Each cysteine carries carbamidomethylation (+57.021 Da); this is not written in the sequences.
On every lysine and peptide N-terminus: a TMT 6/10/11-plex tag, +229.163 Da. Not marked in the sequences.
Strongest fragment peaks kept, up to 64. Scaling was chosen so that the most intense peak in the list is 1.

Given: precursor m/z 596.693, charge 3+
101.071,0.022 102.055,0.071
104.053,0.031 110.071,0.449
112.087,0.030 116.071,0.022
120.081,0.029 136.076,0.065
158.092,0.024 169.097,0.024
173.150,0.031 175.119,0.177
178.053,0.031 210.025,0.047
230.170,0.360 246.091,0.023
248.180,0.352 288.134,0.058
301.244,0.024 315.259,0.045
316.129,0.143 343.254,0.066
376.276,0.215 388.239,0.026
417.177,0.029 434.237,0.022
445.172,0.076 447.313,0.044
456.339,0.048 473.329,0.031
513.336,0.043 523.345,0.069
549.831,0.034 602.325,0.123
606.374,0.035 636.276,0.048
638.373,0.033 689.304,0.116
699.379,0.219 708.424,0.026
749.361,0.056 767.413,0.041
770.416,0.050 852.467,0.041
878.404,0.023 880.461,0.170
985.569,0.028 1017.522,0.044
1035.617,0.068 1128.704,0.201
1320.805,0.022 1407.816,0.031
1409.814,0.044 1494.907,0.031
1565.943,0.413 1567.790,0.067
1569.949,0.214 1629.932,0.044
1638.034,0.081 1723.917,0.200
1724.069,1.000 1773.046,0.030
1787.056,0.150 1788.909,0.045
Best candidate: GEM[+15.9949]KELLHK
Reliability: 0.40
Could also be: ILEM[+15.9949]EGKHK 0.10; other 0.50
More than one peptide fits the precursor and some of the fragments.
Neutral mass: 1787.057 Da
Explained peaks, assuming the first:
imm(H)	110.071
tag ion	230.170
y1	376.276
imm(E)	102.055
y2	513.336
b7^2+	638.373
imm(M)	104.053
b5-CH4SO	985.569
a2	388.239

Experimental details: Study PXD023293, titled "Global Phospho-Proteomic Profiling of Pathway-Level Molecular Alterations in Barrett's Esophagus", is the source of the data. The sample originates from Homo sapiens. The sample: material: esophageal biopsy; multiplexed: Barrett's esophagus, paired adjacent normal and non-Barrett's control biopsies. Digestion enzyme: trypsin. The instrument in this experiment was Q Exactive HF-X. Fragment peaks have been charge-reduced to 1+ wherever their charge could be determined.